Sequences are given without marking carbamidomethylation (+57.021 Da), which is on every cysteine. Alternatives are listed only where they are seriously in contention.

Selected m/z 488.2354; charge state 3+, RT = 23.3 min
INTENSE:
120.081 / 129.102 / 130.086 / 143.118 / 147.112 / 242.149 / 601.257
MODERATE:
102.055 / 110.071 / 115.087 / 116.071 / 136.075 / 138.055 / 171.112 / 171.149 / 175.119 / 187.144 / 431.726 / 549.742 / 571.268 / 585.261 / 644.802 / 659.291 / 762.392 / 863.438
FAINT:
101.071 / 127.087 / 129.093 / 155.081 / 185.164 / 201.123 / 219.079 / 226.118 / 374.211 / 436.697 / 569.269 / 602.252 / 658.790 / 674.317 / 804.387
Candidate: EREADDRPEAFK
Estimated confidence: 99%
PTMs: none
Explained intensity: 50%
Cleavages seen: 6 of 11
Taxon: Phaeocystis antarctica
Precursor neutral mass: 1461.684 Da
Assigned peaks:
a1: 102.06
immonium F: 120.08
y1-18: 129.10
y1-17: 130.09
y1: 147.11
y6^2: 374.21
y7^2: 431.73
b7^2: 436.70
b9^2: 549.74
b10^2: 585.26
b5: 601.26
b11^2: 658.79

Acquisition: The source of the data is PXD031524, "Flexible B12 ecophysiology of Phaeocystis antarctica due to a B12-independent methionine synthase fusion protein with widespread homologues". Sample: Phaeocystis antarctica. enzyme=trypsin. Mass spectrometer: Q Exactive.